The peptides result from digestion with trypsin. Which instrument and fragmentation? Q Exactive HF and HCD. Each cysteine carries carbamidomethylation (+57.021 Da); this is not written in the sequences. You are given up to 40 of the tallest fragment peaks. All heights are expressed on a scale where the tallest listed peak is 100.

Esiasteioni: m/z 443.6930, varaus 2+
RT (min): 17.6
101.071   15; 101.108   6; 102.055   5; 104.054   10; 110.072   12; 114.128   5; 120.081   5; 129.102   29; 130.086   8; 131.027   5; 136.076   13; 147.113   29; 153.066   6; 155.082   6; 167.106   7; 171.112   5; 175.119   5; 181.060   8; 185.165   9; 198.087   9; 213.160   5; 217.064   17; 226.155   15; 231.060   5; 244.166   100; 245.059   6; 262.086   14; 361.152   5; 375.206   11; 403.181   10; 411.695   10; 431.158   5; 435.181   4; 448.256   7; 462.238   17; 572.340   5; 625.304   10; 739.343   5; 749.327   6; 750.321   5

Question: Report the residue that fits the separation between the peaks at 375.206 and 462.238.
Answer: For a gap of 87.032, the match is serine (S), with residue mass 87.032.

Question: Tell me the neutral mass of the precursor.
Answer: Computed: 885.371 Da. Method: (m/z − 1.00728) × 2.

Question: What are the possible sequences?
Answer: M[Oxidation]NYSMPK
Chance of being right: 99%

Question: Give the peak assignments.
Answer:
mz,ion
101.11,imm(K)
104.05,imm(M)
129.10,y(1)-H2O
130.09,y(1)-NH3
136.08,imm(Y)
147.11,y(1)
198.09,b(2)-CH4SO
226.16,y(2)-H2O
244.17,y(2)
245.06,b(2)-NH3
262.09,b(2)
361.15,b(3)-CH4SO
375.21,y(3)
411.70,precursor-CH4SO^2
435.18,precursor-NH3^2
462.24,y(4)
625.30,y(5)
739.34,y(6)

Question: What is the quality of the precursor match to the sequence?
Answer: A theoretical m/z of 443.6935 puts the error at -1.1 ppm.

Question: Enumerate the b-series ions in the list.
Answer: b2.

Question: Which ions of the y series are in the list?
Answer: y1, y2, y3, y4, y5 and y6.

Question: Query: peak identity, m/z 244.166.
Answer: m/z 244.166 is assigned as y(2), that is, the last 2 residues (PK), charge 1+.